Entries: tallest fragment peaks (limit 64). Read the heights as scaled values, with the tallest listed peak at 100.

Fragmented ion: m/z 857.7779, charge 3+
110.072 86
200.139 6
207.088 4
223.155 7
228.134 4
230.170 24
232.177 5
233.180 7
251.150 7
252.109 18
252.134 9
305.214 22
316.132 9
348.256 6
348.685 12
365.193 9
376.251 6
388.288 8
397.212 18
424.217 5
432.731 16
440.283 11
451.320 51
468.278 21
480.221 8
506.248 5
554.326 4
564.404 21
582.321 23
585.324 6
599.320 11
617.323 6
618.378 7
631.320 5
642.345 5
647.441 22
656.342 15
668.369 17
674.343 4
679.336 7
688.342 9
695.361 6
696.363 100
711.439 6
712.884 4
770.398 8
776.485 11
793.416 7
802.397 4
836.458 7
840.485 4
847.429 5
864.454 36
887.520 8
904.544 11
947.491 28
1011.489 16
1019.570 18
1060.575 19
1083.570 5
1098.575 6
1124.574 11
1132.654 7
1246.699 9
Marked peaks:
- Imm-H, 110.07
- internal NI-CO, 200.14
- internal LH-CO, 223.16
- internal NI, 228.13
- internal LH, 251.15
- internal HN, 252.11
- tag ion, 305.21
- internal PAM(ox), 316.13
- internal LHN, 365.19
- a1+, 440.28
- y1+, 451.32
- b1+, 468.28
- internal HNID, 480.22
- a2+, 554.33
- y2+, 564.40
- b2+, 582.32
- b8++, 631.32
- y3-CH4SO+, 647.44
- a3+, 668.37
- b3-NH3+, 679.34
- b9++, 688.34
- b3+, 696.36
- y3+, 711.44
- y4-CH4SO+, 776.49
- b4+, 793.42
- b11++, 802.40
- a5+, 836.46
- y4+, 840.49
- b5-NH3+, 847.43
- b5+, 864.45
- y5-CH4SO+, 904.54
- b6-CH4SO+, 947.49
- b6+, 1011.49
- y6-CH4SO+, 1019.57
- b7-CH4SO+, 1060.58
- y6+, 1083.57
- b7+, 1124.57
- y7-CH4SO+, 1132.65
- y8-CH4SO+, 1246.70
Match: (tmtpro)-YNNPAM(ox)LHNIDQEM(ox)LK(tmtpro)
Probability correct: 0.99
Modified residues: a TMTpro tag on the N-terminus, oxidation on M6, oxidation on M14 and a TMTpro tag on K16 | Formula: C99[13C]14H181N25[15N]4O34S2 | Precursor error: +0.0 ppm | From protein: COP9 signalosome complex subunit 3 (COPS3, Q9UNS2) | Residues: 367-382 | Organism: Homo sapiens

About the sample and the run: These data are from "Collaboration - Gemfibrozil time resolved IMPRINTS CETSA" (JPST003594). This sample is of Homo sapiens origin. Conditions of this sample: strain: PC3; fraction: 8. The peptides come from proteins digested with trypsin. MS2 spectra: HCD, acquired on Q Exactive.